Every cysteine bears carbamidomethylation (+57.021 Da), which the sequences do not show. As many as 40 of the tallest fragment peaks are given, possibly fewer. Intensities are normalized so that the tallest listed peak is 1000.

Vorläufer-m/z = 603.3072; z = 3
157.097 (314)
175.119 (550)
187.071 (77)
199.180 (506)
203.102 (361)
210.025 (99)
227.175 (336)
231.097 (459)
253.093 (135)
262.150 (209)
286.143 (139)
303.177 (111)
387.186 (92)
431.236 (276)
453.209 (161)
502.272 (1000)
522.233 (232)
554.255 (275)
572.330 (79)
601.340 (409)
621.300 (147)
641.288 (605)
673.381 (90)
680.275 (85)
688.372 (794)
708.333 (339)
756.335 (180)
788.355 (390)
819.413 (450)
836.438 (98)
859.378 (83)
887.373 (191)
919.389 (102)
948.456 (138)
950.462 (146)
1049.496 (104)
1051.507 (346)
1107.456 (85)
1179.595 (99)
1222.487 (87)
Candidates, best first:
1. TEVEGLKTEISVMESR, 99%
Precursor error: -2.0 ppm
Intensity explained: 28%
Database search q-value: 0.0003
Protein match: Complement C1q-like protein 2 (LOC106568124, A0A1S3LRM2)
Organism: Salmo salar
Observed mass: 1806.900 Da
Stretches of unproven order: T1-E2, V3-L6, E9-I10, M13-E14
Identified fragments: 175.119: y1+; 231.097: b2+; 203.102: a2+; 1051.507: y9+; 708.333: y6+; 522.233: y4+; 262.150: y2+; 621.300: y5+; 950.462: y8+; 1179.595: y10+

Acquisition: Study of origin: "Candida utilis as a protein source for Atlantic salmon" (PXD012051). The sample comes from Salmo salar. Recorded for this sample: material: blood plasma. The proteins were cleaved with trypsin. Measurements were performed with Q Exactive as the instrument.